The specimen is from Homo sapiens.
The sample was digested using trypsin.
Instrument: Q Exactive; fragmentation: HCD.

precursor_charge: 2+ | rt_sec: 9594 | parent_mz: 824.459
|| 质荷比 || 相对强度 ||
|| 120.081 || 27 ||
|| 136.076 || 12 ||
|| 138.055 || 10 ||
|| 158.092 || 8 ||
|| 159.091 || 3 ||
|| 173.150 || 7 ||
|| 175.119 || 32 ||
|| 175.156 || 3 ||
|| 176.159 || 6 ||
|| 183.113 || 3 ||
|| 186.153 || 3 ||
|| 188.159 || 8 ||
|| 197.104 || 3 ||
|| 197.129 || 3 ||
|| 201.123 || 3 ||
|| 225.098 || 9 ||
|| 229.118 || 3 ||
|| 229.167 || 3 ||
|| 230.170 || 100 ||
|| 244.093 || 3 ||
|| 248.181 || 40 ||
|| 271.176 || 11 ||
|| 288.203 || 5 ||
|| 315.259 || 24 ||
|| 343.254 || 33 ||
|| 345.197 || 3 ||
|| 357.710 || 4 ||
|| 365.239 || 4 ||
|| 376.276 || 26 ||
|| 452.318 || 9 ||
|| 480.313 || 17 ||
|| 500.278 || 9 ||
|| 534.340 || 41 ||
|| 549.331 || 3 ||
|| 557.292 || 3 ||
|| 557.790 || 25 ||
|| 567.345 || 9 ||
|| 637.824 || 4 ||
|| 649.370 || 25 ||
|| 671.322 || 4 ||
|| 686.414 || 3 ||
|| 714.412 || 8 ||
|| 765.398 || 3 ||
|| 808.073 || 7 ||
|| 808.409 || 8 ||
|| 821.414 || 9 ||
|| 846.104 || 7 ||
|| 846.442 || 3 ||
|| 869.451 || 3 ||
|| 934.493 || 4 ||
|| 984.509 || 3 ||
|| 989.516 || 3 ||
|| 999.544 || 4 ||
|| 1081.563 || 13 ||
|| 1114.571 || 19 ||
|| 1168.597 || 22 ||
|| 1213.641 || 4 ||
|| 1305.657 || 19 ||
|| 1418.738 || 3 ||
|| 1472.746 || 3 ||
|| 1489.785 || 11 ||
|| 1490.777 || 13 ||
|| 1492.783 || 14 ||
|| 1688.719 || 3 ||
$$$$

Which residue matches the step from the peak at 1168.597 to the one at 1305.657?
The step is 137.060; histidine (H) has residue mass 137.059 and matches it.

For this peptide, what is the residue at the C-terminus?
Arginine (R).

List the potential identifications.
1. (tmt)-LHSFLGDDVFLR - high, 99%

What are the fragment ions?
mz,ion
175.119,y1
288.203,y2
534.340,y4
649.370,y5
821.414,y7
934.493,y8
1081.563,y9
1168.597,y10
1305.657,y11
343.254,b1
480.313,b2
567.345,b3
714.412,b4
999.544,b7
500.278,b7^2
1114.571,b8
557.790,b8^2
1213.641,b9
158.092,y1-NH3
271.176,y2-NH3
549.331,b3-H2O
315.259,a1
452.318,a2
686.414,a4
197.104,internal HS-CO
225.098,internal HS
120.081,immonium F
230.170,cleaved tag

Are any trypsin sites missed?
Missed sites: 0.